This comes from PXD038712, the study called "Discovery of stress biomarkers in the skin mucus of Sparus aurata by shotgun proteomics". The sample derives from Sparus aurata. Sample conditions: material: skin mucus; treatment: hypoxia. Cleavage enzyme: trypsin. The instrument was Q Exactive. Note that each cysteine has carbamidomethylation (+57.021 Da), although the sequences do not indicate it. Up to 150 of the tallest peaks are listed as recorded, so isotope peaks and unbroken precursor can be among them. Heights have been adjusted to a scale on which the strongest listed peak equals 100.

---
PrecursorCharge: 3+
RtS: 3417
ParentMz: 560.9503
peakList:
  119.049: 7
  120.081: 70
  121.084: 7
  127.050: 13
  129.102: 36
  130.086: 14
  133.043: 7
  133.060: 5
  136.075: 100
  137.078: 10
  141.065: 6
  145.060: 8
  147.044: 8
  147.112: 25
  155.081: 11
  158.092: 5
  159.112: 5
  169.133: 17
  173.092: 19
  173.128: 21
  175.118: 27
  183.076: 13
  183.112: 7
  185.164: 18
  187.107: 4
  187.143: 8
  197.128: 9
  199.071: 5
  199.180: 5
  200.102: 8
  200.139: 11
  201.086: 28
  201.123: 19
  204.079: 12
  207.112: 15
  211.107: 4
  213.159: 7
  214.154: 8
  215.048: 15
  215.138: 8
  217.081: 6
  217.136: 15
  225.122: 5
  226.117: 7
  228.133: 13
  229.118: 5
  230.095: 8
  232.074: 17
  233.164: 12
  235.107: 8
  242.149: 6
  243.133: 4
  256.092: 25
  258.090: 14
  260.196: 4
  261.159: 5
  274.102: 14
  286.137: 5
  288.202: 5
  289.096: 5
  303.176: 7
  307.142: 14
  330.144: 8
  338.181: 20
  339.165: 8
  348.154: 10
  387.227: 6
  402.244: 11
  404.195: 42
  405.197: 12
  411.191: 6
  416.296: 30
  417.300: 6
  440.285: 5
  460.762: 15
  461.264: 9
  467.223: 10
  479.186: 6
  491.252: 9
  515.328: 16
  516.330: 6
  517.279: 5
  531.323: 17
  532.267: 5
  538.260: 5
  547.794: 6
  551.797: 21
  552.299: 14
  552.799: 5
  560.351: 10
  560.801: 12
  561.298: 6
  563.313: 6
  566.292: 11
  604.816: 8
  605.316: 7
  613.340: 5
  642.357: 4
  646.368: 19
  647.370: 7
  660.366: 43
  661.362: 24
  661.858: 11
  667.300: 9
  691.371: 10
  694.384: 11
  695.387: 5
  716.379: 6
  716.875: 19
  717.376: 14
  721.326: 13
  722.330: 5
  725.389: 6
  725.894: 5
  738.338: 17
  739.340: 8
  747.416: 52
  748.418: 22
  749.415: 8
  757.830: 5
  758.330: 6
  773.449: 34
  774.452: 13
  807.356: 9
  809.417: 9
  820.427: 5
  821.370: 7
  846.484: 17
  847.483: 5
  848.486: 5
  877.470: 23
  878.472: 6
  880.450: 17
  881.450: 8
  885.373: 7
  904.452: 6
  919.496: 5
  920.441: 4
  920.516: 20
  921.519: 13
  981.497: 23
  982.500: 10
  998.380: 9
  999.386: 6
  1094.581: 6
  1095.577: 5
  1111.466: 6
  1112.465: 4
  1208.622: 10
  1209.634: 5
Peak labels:
y1 +R 175.118
y2 +Y 338.181
y3 +E 467.223
y4 +V 566.292
y5 +K 694.384
y6 +D 809.417
y7 +A 880.450
y8 +T 981.497
y8++ 491.252
y9 +L 1094.581
y9++ 547.794
y10 +N 1208.622
y10++ 604.816
y12++ +QL 725.389
b2 +AC 232.074
y1-NH3 158.092
y12-H2O++ 716.379
y12-NH3++ 716.875
a2 204.079
Imm-C(cam) 133.043
Imm-Y 136.075
Imm-Y 13C 137.078
y10++ 13C 605.316
y5 13C 695.387
y12-NH3++ 13C 717.376
y12++ 13C 725.894
y7 13C 881.450
y8 13C 982.500
y9 13C 1095.577
y10 13C 1209.634
Assignment: ACQLNLTADKVEYR (prob. 0.99)
Monoisotopic mass: 1679.8301 Da
Precursor mass error: -0.6 ppm
Share of listed intensity explained: 22%
Species: Sparus aurata
Measured neutral mass: 1679.829 Da
Order taken from the database: A1-C2, Q3-L4